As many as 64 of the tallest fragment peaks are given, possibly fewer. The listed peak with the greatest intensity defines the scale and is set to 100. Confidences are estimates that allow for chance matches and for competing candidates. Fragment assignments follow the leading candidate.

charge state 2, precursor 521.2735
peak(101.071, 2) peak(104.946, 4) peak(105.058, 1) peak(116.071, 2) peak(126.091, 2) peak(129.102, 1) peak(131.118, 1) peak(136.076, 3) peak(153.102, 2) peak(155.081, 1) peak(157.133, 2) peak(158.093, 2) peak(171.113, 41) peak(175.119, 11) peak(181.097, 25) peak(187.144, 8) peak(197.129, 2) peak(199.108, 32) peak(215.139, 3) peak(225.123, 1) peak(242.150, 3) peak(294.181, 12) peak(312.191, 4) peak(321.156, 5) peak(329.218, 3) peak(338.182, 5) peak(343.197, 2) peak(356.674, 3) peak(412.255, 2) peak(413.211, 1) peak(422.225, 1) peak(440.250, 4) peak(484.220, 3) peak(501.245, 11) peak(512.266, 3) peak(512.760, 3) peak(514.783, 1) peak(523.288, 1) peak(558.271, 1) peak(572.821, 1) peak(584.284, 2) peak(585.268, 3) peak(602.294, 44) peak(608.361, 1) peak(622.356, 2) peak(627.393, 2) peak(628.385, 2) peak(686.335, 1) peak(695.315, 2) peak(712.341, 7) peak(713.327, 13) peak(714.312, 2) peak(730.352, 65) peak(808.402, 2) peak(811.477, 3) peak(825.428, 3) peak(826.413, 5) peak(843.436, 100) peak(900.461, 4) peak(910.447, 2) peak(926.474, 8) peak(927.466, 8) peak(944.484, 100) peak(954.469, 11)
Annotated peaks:
ion	m/z
y7	944.484
y6	843.436
y5	730.352
y4	602.294
a2	171.113
b2	199.108
b2-H2O	181.097
y5-NH3	713.327
b3-H2O	294.181
y1	175.119
y3	501.245
y7-H2O	926.474
y7-NH3	927.466
internal-TL-CO	187.144
y5-H2O	712.341
y2	338.182
y6-NH3	826.413
y2-NH3	321.156
b3	312.191
b4	440.250
imm Y	136.076
prec-H2O++	512.266
internal-TL	215.139
internal-LQ	242.150
y3-NH3	484.220
prec-NH3++	512.760
y5-H2O++	356.674
y6-H2O	825.428
y4-NH3	585.268
internal-TLQ	343.197
imm Q	101.071
internal-TL-H2O	197.129
a4	412.255
y1-NH3	158.093
y4-H2O	584.284
b5-H2O	523.288
y6++	422.225
Call: PTLQTYYR, 99%
Mods: none | Chemical formula: C48H72N12O14 | Precursor error: +3.2 ppm | Backbone bonds with an ion: 7 of 7 | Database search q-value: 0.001 | Source protein: Large ribosomal subunit protein uL5 (rplE, B2UQM3) | Residues: 4-11 | Neutral mass: 1040.532 Da

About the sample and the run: The sample derives from Akkermansia muciniphila ATCC BAA-835. Enzyme: trypsin. Spectra were acquired by HCD fragmentation; the instrument was Orbitrap Exploris 480.